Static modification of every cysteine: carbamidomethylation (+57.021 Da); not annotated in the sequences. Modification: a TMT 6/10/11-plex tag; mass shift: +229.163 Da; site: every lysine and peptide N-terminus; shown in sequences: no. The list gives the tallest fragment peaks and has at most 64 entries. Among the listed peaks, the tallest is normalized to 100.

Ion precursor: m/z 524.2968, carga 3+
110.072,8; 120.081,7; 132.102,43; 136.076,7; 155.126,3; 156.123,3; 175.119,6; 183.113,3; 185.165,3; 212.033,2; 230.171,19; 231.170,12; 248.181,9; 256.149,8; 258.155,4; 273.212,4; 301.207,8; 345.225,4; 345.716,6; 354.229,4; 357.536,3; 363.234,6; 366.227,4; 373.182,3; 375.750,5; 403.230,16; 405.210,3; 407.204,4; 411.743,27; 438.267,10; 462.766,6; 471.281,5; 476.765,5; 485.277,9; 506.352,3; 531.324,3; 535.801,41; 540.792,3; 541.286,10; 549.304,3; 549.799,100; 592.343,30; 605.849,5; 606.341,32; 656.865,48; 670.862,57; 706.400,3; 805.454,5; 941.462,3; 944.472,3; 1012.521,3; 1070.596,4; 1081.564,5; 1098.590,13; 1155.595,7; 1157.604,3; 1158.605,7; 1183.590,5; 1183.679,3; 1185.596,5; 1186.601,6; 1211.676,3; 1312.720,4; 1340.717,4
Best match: AHLRDFELEVI [very high, 99%]
Mods: only the fixed ones | Monoisotopic mass: 1569.8718 Da | Precursor error: -2.0 ppm | Share of listed intensity explained: 62% | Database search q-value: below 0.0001 | Source protein: Ferredoxin-thioredoxin reductase, variable chain (ftrV, P24018) | Neutral mass: 1569.869 Da | Residues the ladder does not order: L3-R4
Interpreted peaks:
ion	m/z
imm(H)	110.07
imm(F)	120.08
y1	132.10
cleaved tag	230.17
y2	231.17
a1	273.21
b1	301.21
b4-H2O++	345.23
b4-NH3++	345.72
b4++	354.23
b5-NH3++	403.23
b5++	411.74
b2	438.27
b6-NH3++	476.77
b6++	485.28
b7-H2O++	540.79
b7-NH3++	541.29
b7++	549.80
b8++	606.34
b9++	670.86
b5-NH3	805.45
a7	1070.60
b7-NH3	1081.56
b7	1098.59
a8	1183.68
b8	1211.68
a9	1312.72
b9	1340.72

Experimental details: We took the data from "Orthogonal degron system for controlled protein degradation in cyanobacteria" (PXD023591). Species: Synechococcus elongatus PCC 7942 = FACHB-805. Sample conditions: strain: PCC 7942; method: TMT labelling, nanoLC-MS/MS Q Exactive HF-X, HCD DDA; mixed conditions: uninduced, 2 h induced, 4 h induced degron system (3 replicates each). Digestion: trypsin.